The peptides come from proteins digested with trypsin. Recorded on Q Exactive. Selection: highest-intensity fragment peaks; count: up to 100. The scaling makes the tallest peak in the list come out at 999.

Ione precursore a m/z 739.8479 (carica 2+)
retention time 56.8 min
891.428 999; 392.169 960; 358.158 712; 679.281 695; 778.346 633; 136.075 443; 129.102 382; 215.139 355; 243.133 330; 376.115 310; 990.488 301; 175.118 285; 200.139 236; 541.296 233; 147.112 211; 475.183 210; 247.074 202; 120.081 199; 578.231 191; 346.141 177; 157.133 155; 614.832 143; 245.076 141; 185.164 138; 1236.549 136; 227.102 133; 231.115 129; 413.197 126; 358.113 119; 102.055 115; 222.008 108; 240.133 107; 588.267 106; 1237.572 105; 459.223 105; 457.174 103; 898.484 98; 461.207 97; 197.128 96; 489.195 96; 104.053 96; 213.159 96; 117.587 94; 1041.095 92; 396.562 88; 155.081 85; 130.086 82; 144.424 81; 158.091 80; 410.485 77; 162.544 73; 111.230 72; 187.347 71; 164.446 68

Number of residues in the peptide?
Length: 13 residues.

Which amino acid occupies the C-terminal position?
Arginine, R.

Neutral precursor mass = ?
1477.681 Da. Working: subtract the proton mass 1.00728 from the m/z, then multiply by 2.

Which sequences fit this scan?
IEDMVLVTADGC(cam)R
Probability: 99%
Could also be: none in contention

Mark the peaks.
102.055 is Imm-E; 104.053 is Imm-M; 158.091 is y1-NH3+; 175.118 is y1+; 185.164 is int. VL-CO; 213.159 is int. VL; 215.139 is a2+; 231.115 is int. MV; 243.133 is b2+; 245.076 is int. ED; 247.074 is int. DM; 346.141 is int. DMV; 358.158 is b3+; 376.115 is int. EDM; 392.169 is y3+; 459.223 is int. DMVL; 461.207 is a4+; 475.183 is int. EDMV; 489.195 is b4+; 578.231 is y5+; 588.267 is b5+; 679.281 is y6+; 778.346 is y7+; 891.428 is y8+; 990.488 is y9+; 1236.549 is y11+

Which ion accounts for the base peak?
m/z 891.428 represents y8+, namely the last 8 residues (LVTADGCR), charge 1+.

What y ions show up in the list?
y1, y3, y5, y6, y7, y8, y9 and y11.

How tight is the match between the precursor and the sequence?
That is an error of -6.3 ppm, since the calculated m/z is 739.8525.